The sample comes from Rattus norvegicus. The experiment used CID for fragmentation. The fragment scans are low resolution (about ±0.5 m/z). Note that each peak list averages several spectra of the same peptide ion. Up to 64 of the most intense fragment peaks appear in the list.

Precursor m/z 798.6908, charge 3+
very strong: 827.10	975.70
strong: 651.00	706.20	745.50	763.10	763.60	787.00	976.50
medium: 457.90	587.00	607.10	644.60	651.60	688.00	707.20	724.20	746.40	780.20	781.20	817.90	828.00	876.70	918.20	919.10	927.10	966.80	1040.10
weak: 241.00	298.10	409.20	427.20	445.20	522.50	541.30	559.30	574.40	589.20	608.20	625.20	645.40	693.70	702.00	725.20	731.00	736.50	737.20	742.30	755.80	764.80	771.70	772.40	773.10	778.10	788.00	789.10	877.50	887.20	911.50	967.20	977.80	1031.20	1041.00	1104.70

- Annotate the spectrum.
  298.10 is b3-H2O; 409.20 is y7 2+; 457.90 is y8 2+; 587.00 is y10 2+; 625.20 is b6-H2O; 651.00 is y17 3+; 702.00 is y12 2+; 742.30 is b7; 745.50 is y13 2+; 827.10 is y14 2+; 876.70 is y15 2+; 918.20 is y16-H2O 2+; 927.10 is y16 2+; 975.70 is y17 2+ or b17 2+; 1040.10 is y18 2+

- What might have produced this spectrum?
  EGEEPTVYSDDEEPKDEAARK
ID confidence: secure, 99%
Also possible: none close

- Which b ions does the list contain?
  b7.

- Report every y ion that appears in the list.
  y7, y8, y10, y12, y13, y14, y15, y16, y17 and y18.

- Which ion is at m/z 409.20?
  At m/z 409.20: y7 2+, corresponding to the last 7 residues (KDEAARK), charge 2+.

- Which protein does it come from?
  Membrane-associated progesterone receptor component 1 (Pgrmc1, P70580), residues 173 to 193.